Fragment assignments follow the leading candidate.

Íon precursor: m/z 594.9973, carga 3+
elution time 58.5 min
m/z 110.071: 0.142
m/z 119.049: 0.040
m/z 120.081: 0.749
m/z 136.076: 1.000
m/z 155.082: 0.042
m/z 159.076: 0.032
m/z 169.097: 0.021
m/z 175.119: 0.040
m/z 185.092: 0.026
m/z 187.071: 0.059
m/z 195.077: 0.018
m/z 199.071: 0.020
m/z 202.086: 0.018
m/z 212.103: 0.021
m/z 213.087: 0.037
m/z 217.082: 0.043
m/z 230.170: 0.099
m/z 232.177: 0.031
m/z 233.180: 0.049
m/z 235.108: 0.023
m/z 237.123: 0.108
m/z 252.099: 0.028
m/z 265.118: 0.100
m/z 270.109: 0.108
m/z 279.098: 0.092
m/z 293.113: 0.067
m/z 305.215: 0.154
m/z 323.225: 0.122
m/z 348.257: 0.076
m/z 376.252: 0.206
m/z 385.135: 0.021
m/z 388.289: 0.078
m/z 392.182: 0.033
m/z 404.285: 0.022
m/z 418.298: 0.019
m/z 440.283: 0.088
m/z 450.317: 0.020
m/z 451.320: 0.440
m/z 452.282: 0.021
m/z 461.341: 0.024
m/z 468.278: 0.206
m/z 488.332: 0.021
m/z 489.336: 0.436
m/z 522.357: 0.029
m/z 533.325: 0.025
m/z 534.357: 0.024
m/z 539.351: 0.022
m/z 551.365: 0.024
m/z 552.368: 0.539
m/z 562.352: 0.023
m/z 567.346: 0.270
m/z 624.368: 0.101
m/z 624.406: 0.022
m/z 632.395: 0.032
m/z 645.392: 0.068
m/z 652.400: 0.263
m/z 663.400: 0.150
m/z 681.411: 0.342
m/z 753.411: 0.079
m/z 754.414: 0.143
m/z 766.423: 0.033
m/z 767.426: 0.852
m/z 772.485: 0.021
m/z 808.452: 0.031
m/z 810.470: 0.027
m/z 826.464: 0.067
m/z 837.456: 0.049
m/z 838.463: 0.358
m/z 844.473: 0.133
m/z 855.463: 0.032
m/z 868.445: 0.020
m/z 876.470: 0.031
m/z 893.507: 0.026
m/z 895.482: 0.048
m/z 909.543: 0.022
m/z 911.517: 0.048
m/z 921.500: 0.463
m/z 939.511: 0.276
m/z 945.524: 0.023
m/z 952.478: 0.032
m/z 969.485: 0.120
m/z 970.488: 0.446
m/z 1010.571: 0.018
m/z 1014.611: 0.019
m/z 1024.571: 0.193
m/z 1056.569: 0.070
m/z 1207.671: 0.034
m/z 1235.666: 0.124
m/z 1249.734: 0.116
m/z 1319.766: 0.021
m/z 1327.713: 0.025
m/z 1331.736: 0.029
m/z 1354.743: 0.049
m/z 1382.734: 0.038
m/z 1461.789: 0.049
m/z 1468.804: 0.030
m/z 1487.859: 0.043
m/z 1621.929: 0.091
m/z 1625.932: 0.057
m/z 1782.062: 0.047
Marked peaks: 451.320 is y(1) +K[TMTpro], 552.368 is y(2) +T, 681.411 is y(3) +E, 844.473 is y(4) +Y, 945.524 is y(5) +T, 376.252 is b(1) +[TMTpro]-A, 489.336 is b(2) +L, 652.400 is b(3) +Y, 767.426 is b(4) +D, 838.463 is b(5) +A, 939.511 is b(6) +T, 534.357 is y(2)-18, 663.400 is y(3)-18, 826.464 is y(4)-18, 921.500 is b(6)-18, 348.257 is a(1), 461.341 is a(2), 624.406 is a(3), 810.470 is a(5), 911.517 is a(6), 159.076 is int(DA-28), 187.071 is int(DA), 237.123 is int(TY-28), 265.118 is int(TY), 279.098 is int(YD), 293.113 is int(YE), 392.182 is int(LYD), 136.076 is immonium Y, 305.215 is whole tag
Top candidate: [TMTpro]-ALYDATYETK[TMTpro] (confidence 99%)
Modified residues: a TMTpro tag on the N-terminus and a TMTpro tag on K10 | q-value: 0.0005 | Observed mass: 1781.970 Da | Peptide ends: one end was not made by the enzyme

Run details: Sample origin: Rattus norvegicus. Enzyme: trypsin. Measured on Q Exactive HF.